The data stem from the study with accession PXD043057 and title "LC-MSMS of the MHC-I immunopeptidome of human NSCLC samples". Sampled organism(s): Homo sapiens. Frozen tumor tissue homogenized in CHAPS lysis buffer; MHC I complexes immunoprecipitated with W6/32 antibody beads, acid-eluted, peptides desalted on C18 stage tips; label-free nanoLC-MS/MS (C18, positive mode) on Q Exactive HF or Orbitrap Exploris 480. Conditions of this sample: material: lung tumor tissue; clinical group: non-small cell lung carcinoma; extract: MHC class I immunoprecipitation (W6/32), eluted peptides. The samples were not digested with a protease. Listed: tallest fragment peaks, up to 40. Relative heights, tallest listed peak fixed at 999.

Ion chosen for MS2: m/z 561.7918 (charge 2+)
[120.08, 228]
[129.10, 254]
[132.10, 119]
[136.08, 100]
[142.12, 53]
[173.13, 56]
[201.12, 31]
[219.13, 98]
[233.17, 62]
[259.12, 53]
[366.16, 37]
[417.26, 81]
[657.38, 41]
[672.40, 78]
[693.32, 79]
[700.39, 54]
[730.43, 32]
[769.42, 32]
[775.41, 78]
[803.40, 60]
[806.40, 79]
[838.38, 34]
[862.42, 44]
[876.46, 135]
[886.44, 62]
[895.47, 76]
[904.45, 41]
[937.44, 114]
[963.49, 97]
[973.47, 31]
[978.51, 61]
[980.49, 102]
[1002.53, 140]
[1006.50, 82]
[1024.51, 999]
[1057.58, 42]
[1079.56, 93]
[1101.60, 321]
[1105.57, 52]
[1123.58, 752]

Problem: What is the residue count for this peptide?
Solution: 9 residues.

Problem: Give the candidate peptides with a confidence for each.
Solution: FIRPWCTSL
Assignment confidence: high, 99%
Alternative assignments: nothing close

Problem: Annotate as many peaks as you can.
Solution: 132.10 (y1) | 219.13 (y2) | 862.42 (y7) | 417.26 (b3) | 700.39 (b5) | 803.40 (b6) | 904.45 (b7) | 201.12 (y2-H2O) | 886.44 (b7-H2O) | 973.47 (b8-H2O) | 233.17 (a2) | 672.40 (a5) | 775.41 (a6) | 876.46 (a7) | 120.08 (imm F)

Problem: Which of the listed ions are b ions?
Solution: b3, b5, b6 and b7.